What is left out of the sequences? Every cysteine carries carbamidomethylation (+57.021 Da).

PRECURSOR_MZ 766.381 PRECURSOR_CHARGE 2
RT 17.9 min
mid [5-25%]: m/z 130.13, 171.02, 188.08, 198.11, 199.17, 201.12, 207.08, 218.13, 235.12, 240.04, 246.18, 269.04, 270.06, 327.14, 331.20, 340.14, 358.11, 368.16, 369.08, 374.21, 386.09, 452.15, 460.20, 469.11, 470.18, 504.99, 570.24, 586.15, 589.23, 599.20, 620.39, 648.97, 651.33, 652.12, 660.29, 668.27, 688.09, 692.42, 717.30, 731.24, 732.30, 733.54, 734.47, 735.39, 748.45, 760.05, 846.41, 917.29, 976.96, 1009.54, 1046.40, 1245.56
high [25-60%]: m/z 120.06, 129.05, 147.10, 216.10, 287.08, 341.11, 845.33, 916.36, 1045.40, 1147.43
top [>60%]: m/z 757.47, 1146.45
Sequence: QSAVTEANAAEELAK 99%
Modified residues: none
Chemical formula: C63H106N18O26
Monoisotopic mass: 1530.7526 Da
Matched intensity: 60%
Cleavages seen: 13 of 14
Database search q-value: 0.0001
Order not shown by the fragments: Q1-S2
Fragment assignments:
129.05,y(1)-H2O
147.10,y(1)
188.08,a(2)
216.10,b(2)
218.13,y(2)
269.04,b(3)-H2O
287.08,b(3)
331.20,y(3)
358.11,a(4)
368.16,b(4)-H2O
369.08,b(4)-NH3
386.09,b(4)
460.20,y(4)
469.11,b(5)-H2O
470.18,b(5)-NH3
589.23,y(5)
599.20,b(6)-NH3
660.29,y(6)
731.24,y(7)
757.47,p-H2O 2+
845.33,y(8)
846.41,y(8) M+1
916.36,y(9)
917.29,y(9) M+1
1045.40,y(10)
1046.40,y(10) M+1
1146.45,y(11)
1147.43,y(11) M+1
1245.56,y(12)

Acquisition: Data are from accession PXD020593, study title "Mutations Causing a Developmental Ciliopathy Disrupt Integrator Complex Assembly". Organisms in this study: Drosophila melanogaster and Homo sapiens. Sample details: strain: S2. Peptides were generated by digestion with trypsin. The instrument used was Orbitrap Fusion. Fragment m/z values are accurate only to about 0.5.